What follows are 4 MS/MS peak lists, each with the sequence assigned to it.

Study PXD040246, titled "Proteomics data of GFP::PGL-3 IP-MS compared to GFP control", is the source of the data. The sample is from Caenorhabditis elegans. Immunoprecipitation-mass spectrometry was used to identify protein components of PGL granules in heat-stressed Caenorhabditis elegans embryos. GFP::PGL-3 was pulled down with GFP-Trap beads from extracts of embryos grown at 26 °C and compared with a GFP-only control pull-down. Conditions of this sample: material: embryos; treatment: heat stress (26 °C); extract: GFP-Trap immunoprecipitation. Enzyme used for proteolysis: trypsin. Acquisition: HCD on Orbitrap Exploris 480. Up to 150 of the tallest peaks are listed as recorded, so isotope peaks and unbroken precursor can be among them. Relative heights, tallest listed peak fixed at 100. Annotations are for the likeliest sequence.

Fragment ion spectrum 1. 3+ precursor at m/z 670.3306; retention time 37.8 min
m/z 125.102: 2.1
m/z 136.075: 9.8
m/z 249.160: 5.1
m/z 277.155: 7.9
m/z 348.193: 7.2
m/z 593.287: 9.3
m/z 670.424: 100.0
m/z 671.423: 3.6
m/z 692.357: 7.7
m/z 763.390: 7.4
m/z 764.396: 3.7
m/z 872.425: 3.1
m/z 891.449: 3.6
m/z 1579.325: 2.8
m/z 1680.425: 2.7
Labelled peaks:
ion	m/z
y5+	593.287
y6+	692.357
y7+	763.390
y8+	891.449
b2+	277.155
b3+	348.193
a2+	249.160
Y immonium	136.075
y7+ isotope	764.396
Peptide matches:
#1 YLALPSEENTQAVSETTR | 0.90
From protein: General transcription factor IIH subunit 4 (gtf-2h4, K8F7X5)

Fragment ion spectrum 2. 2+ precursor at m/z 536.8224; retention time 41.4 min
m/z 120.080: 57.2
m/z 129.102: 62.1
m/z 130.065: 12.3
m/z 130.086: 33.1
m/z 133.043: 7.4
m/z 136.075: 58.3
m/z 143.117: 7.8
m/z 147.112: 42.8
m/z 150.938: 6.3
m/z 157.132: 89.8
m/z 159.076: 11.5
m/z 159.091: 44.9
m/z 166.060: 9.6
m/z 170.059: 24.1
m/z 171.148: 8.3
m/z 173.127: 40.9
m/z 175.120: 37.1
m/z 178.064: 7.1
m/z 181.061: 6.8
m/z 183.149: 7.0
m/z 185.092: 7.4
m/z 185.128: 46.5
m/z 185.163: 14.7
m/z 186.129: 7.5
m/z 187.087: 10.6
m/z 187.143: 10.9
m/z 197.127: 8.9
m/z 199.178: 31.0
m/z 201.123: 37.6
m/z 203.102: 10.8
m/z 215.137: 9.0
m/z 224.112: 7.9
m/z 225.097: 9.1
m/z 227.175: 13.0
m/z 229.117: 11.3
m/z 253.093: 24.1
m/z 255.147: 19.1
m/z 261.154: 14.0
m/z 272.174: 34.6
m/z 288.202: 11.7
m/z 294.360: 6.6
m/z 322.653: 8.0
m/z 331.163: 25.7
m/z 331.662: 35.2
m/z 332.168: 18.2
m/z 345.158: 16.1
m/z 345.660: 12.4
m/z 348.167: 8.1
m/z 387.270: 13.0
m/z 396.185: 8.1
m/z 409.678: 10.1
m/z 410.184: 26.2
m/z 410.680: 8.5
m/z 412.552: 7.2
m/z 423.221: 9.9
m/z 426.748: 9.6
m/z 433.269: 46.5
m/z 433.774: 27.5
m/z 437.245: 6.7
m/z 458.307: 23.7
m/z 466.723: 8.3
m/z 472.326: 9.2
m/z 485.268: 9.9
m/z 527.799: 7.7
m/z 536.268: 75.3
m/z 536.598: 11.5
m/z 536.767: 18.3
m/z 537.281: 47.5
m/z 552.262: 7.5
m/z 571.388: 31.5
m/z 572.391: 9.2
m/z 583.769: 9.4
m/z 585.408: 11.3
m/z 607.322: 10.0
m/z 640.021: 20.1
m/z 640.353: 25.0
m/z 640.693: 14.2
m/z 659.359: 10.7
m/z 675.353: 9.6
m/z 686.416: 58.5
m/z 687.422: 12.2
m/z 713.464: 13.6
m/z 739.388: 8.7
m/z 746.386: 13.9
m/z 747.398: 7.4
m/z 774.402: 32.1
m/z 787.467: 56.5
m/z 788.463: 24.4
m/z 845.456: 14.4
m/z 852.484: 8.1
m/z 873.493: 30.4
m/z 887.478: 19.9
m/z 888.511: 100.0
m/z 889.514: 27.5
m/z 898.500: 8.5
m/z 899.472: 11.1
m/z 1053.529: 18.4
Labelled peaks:
ion	m/z
y1+	175.120
y2+	288.202
y3+	387.270
y4+	458.307
y5+	571.388
y6+	686.416
y7+	787.467
y8+	888.511
b2+	185.128
a2+	157.132
b2+ isotope	186.129
y5+ isotope	572.391
y6+ isotope	687.422
y8+ isotope	889.514
Peptide matches:
#1 ALTTDLAVIR | 0.99
From protein: Uncharacterized protein (C35E7.3, O61773)

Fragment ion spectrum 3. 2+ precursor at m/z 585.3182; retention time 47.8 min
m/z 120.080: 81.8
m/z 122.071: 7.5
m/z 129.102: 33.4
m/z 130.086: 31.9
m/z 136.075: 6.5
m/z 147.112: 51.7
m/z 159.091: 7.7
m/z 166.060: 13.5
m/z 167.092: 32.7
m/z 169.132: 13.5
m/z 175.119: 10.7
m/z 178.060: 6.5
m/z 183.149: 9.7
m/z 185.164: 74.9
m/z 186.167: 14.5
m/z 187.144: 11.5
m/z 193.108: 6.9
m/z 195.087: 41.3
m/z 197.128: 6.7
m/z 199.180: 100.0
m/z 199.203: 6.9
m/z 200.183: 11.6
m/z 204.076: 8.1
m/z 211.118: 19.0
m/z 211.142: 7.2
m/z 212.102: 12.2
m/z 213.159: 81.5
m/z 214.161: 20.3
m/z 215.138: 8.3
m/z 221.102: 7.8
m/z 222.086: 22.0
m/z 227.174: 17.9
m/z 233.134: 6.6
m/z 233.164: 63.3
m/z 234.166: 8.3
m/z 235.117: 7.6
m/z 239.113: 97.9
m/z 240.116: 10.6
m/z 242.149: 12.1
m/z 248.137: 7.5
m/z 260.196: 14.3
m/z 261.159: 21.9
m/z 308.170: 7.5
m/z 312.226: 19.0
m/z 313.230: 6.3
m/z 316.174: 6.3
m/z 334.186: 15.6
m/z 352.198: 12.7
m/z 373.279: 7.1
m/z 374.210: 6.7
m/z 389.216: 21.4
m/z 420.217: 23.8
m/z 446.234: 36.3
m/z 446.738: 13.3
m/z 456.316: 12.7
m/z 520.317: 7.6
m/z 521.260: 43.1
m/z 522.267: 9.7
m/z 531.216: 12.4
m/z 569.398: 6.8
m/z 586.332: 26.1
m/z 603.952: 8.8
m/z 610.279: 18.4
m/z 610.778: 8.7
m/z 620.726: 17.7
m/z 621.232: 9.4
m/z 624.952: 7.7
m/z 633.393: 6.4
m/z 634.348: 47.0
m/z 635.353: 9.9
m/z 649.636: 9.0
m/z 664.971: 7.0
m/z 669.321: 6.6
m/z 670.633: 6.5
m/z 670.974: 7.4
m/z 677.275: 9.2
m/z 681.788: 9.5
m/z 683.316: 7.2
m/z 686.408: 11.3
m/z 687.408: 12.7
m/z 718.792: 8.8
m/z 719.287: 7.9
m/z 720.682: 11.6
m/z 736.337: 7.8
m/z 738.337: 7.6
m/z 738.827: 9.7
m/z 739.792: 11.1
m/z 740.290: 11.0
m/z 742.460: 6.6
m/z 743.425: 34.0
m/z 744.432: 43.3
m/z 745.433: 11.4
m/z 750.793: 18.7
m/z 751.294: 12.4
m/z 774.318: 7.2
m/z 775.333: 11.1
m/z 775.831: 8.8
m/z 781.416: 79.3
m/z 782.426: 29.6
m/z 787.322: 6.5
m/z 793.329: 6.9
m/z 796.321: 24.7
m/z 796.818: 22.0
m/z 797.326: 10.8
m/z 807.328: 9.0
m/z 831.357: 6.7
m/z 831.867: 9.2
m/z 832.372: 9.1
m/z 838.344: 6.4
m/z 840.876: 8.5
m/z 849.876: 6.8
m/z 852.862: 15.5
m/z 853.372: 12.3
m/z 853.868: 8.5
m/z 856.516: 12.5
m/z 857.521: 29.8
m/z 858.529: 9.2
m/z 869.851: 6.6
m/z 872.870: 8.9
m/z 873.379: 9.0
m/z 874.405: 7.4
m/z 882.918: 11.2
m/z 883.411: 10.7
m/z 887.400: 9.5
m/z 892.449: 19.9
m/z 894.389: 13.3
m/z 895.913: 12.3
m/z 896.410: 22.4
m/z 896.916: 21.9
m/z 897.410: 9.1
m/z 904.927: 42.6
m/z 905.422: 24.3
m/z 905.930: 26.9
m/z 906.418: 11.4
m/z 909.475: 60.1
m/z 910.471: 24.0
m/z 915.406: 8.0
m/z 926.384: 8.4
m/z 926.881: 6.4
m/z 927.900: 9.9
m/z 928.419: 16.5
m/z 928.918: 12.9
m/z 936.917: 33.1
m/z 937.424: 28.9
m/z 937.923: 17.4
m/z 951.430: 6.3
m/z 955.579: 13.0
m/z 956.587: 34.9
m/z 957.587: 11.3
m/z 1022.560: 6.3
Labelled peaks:
ion	m/z
y1+	175.119
y4+	420.217
y5+	521.260
y6+	634.348
y7+	781.416
y8+	909.475
y9+	1022.560
b2+	261.159
b3+	389.216
y8-NH3+	892.449
y8-H2O++	446.234
a2+	233.164
F immonium	120.080
a2+ isotope	234.166
y8-H2O++ isotope	446.738
y5+ isotope	522.267
y6+ isotope	635.353
y7+ isotope	782.426
y8+ isotope	910.471
Peptide matches:
#1 FLQFLTGSTR | 0.99
From protein: HECT domain-containing protein (herc-1, Q9BL11)

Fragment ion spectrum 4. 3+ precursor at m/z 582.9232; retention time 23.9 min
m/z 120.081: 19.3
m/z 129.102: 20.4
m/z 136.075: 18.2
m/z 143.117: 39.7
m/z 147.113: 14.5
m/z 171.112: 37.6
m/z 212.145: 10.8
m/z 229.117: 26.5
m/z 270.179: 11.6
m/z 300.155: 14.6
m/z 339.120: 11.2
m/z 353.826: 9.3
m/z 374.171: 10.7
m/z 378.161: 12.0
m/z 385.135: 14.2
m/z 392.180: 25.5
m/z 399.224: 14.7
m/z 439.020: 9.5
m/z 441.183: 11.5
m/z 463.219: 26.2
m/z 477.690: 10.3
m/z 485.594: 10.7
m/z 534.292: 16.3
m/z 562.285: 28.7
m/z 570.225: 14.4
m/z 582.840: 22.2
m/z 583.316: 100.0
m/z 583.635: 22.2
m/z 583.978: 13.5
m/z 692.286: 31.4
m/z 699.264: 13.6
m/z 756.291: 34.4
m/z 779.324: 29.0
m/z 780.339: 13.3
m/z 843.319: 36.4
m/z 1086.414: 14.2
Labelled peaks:
ion	m/z
y1+	147.113
y3+	441.183
y4+	570.225
y5+	699.264
y6+	756.291
y7+	843.319
y9+	1086.414
b2+	171.112
b3+	270.179
b4+	399.224
b5+	562.285
y1-H2O+	129.102
y6-CH4SO+	692.286
y7-CH4SO+	779.324
y8-NH3++	477.690
a2+	143.117
a5+	534.292
internal VE	229.117
internal AVE	300.155
internal VEY-H2O	374.171
internal VEY	392.180
internal AVEY	463.219
Y immonium	136.075
Peptide matches:
#1 VAVEYVDQSGEEM[Oxidation]M[Oxidation]K | 0.99
From protein: Mitotic checkpoint protein bub-3 (bub-3, Q9XWH0)